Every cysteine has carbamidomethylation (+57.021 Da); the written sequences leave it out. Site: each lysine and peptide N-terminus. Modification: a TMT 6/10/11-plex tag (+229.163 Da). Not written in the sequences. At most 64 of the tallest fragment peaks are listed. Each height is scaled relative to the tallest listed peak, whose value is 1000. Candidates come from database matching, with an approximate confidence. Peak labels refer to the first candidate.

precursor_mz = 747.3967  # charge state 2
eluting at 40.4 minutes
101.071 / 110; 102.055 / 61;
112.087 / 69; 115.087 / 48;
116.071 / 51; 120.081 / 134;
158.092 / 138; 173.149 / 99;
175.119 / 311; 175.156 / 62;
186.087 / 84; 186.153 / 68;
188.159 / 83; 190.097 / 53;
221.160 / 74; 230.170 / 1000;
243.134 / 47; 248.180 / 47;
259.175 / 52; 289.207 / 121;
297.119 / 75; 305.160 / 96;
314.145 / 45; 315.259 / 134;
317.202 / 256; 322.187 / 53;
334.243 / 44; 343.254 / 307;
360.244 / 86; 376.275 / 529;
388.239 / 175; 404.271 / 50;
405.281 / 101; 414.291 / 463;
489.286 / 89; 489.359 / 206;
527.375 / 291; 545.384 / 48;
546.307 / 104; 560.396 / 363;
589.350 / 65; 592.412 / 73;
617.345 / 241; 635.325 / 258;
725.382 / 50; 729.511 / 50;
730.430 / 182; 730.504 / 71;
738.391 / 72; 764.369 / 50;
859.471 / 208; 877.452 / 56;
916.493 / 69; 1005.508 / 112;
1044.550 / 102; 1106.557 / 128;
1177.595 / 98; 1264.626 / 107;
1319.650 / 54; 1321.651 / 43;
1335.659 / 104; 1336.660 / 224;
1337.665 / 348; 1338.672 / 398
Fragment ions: y1 +R at 175.12, y2 +F at 322.19, y5 +GQQ at 635.33, y6 +E at 764.37, y7 +L at 877.45, y9 +GA at 1005.51, y10 +T at 1106.56, y11 +A at 1177.60, b1 +S at 317.20, b2 +A at 388.24, b3 +T at 489.29, b4 +G at 546.31, b5 +A at 617.35, b6 +L at 730.43, b7 +E at 859.47, b8 +G at 916.49, b9 +Q at 1044.55, y1-NH3 at 158.09, y2-NH3 at 305.16, a1 at 289.21, a2 at 360.24, a5 at 589.35, precursor-H2O^2+ at 738.39, int. GQQ at 314.15, imm Q at 101.07, imm E at 102.06, imm R-NH3 at 112.09, imm F at 120.08, whole tag at 230.17
Top candidate: SATGALEGQQFR
How sure: confident, 99%
Alternative assignments: none in contention
PTMs: only the fixed ones
Precursor error: -3.2 ppm
Intensity explained: 48%
Bonds covered: 11 of 11
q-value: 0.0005
Observed mass: 1492.779 Da
Peptide ends: one end was not made by the enzyme

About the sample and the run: Source species: Oreochromis niloticus niloticus. The sample: fraction: 10. Digestion enzyme: trypsin. Run on Q Exactive, fragmented with HCD.